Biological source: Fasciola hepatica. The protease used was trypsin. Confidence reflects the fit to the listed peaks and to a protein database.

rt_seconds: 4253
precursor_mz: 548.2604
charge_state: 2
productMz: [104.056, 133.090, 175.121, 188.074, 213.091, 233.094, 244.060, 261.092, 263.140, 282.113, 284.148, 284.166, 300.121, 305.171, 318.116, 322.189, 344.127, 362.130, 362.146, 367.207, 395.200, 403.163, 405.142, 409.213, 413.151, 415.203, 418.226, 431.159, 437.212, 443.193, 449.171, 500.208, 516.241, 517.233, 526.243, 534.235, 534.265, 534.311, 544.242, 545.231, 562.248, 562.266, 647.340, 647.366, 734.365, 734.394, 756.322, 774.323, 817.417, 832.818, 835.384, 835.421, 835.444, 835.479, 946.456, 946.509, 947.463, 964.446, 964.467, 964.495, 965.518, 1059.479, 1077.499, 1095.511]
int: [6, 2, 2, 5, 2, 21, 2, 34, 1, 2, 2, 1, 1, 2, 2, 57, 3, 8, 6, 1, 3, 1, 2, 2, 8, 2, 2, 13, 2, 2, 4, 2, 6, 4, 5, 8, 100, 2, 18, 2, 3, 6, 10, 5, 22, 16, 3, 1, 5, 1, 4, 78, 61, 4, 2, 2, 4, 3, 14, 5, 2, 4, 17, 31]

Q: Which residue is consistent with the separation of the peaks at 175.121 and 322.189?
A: The distance between the peaks is 147.068, which fits the residue mass of phenylalanine (F), 147.068.

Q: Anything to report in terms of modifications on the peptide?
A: No.

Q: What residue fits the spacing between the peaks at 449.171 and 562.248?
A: Difference 113.077, in line with leucine or isoleucine (L/I) (residue mass 113.084).

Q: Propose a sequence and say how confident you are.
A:
* METSIPDFR, 0.99

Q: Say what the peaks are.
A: 175.121 (y1), 233.094 (a2), 261.092 (b2), 322.189 (y2), 344.127 (b3-H2O), 409.213 (y7-H2O++), 418.226 (y7++), 431.159 (b4-H2O), 437.212 (y3), 449.171 (b4), 517.233 (y4-NH3), 534.265 (y4), 544.242 (b5-H2O), 562.248 (b5), 647.340 (y5), 734.394 (y6), 756.322 (b7-H2O), 774.323 (b7), 817.417 (y7-H2O), 835.421 (y7), 946.456 (y8-H2O), 947.463 (y8-NH3), 964.467 (y8), 1095.511 (precursor)

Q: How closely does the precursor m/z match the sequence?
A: The calculated m/z comes out at 548.2606, for an error of -0.4 ppm.

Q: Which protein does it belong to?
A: Uncharacterized protein (D915_006240, A0A4E0RQN5), residues 1 to 9.